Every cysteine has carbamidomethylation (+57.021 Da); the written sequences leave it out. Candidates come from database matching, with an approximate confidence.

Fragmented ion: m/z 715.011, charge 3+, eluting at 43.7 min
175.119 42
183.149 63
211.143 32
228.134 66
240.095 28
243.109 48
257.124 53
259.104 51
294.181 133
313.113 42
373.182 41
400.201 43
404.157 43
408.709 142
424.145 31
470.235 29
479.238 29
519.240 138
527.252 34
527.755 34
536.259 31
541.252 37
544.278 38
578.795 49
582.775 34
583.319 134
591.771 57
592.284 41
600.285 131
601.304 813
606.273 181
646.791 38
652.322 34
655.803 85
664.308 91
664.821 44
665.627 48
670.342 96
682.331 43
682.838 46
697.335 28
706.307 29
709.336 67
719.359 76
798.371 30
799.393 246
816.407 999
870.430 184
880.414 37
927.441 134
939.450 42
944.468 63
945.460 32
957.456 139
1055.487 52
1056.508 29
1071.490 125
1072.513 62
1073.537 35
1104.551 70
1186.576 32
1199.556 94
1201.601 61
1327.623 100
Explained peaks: 816.407 [y8], 799.393 [b7], 870.430 [b8], 606.273 [y6], 408.709 [y8++], 957.456 [b9], 519.240 [y5], 927.441 [y9-NH3], 583.319 [b5], 600.285 [b11++], 1071.490 [b10], 1327.623 [b12], 670.342 [b6], 1199.556 [b11], 664.308 [b12++], 655.803 [b12-NH3++], 719.359 [y7], 709.336 [prec-NH3+++], 183.149 [internal-PL-CO], 944.468 [y9], 1072.513 [y10], 591.771 [b11-NH3++], 257.124 [internal-QQ], 1055.487 [y10-NH3], 243.109 [internal-NQ], 400.201 [b7++], 939.450 [b9-H2O], 373.182 [b3], 527.755 [y10-H2O++], 527.252 [b10-H2O++], 1186.576 [y11], 211.143 [internal-PL], 536.259 [b10++], 470.235 [b4], 479.238 [b9++]
ID: SREPLSEASNQQPLSGGEEK
P(correct): 99%
Molecular formula: C87H143N27O36 | Neutral mass: 2142.011 Da | Residues whose order the peaks leave open: S1-E3, G16-K20

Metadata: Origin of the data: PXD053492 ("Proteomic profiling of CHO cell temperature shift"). Species: Cricetulus griseus. Sample conditions: strain: CHO-K1 (monoclonal antibody producing); material: cells; medium: SFM-II; treatment: temperature shift to 31 °C. The peptides come from proteins digested with trypsin. Precursors were fragmented using HCD; instrument: Orbitrap Eclipse.